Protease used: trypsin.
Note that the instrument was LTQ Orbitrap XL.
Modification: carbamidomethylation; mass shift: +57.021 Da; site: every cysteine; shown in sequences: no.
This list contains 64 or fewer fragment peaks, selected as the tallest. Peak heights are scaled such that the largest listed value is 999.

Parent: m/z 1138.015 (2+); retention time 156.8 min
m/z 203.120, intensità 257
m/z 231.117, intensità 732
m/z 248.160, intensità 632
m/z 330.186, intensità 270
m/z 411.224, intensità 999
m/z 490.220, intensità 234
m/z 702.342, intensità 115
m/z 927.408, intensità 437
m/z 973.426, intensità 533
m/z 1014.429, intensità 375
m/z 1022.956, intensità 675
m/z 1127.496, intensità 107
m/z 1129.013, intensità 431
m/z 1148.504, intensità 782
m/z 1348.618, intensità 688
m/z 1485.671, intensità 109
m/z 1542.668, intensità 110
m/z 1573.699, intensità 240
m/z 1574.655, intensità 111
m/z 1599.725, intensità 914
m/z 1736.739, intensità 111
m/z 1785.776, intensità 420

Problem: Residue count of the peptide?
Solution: 19 residues long.

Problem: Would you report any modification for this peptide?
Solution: No.

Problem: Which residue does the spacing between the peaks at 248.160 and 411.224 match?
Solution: The gap is 163.064, which matches tyrosine (Y), residue mass 163.063.

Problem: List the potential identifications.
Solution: MVVCWGGHSISTEEYQYTK (0.99)

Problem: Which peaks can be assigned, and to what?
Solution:
  203.120 a2
  231.117 b2
  248.160 y2
  330.186 b3
  411.224 y3
  490.220 b4
  702.342 y5
  927.408 b8
  973.426 y16^2
  1014.429 b9
  1022.956 y17^2
  1127.496 b10
  1129.013 precursor-H2O^2
  1148.504 y9
  1348.618 y11
  1485.671 y12
  1573.699 b14
  1599.725 y14
  1736.739 b15
  1785.776 y15

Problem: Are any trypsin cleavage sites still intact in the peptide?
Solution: No, none.

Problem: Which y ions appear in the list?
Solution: y2, y3, y5, y9, y11, y12, y14, y15, y16 and y17.

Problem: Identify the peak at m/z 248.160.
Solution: The annotation at m/z 248.160 is y2, which stands for the last 2 residues (TK), charge 1+.

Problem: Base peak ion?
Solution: m/z 411.224 is labelled y3, which refers to the last 3 residues (YTK), charge 1+.